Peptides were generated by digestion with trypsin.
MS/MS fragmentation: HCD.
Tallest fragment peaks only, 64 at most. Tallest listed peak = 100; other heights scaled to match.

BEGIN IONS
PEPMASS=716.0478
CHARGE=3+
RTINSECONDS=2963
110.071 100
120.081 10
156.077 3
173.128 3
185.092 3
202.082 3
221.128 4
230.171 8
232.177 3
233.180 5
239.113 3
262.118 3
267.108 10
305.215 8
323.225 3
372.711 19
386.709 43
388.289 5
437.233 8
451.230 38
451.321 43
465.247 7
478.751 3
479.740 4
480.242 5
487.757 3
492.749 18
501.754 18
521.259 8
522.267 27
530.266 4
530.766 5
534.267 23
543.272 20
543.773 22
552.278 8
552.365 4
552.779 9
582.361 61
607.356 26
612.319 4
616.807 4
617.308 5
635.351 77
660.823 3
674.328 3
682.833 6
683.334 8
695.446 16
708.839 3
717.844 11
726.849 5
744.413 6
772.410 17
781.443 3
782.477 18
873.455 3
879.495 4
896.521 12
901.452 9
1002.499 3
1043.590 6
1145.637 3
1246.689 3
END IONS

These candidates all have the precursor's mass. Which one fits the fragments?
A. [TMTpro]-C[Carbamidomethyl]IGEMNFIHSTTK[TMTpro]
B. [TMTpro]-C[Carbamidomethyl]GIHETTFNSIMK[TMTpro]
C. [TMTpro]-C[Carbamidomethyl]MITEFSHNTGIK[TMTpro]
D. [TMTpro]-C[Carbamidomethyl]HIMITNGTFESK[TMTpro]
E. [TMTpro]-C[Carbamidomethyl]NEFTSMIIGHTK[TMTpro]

B: [TMTpro]-C[Carbamidomethyl]GIHETTFNSIMK[TMTpro]. The number of matched b and y ions is 4 for A, 17 for B, 2 for C, 2 for D and 3 for E.

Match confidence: 99%
Peak identities: 110.071 = H immonium | 120.081 = F immonium | 202.082 = int(NS) | 239.113 = int(HE-28) | 262.118 = int(FN) | 267.108 = int(HE) | 305.215 = whole tag | 386.709 = b4^2+ | 451.230 = b5^2+ | 451.321 = y1 | 465.247 = b1 | 492.749 = b6-18^2+ | 501.754 = b6^2+ | 522.267 = b2 | 543.272 = b7-18^2+ | 543.773 = b7-18^2+ isotope | 552.278 = b7^2+ | 552.779 = b7^2+ isotope | 582.361 = y2 | 607.356 = a3 | 616.807 = b8-18^2+ | 617.308 = b8-18^2+ isotope | 635.351 = b3 | 682.833 = b9^2+ | 683.334 = b9^2+ isotope | 695.446 = y3 | 717.844 = b10-17^2+ | 744.413 = a4 | 772.410 = b4 | 782.477 = y4 | 873.455 = a5 | 879.495 = y5-17 | 896.521 = y5 | 901.452 = b5 | 1002.499 = b6 | 1043.590 = y6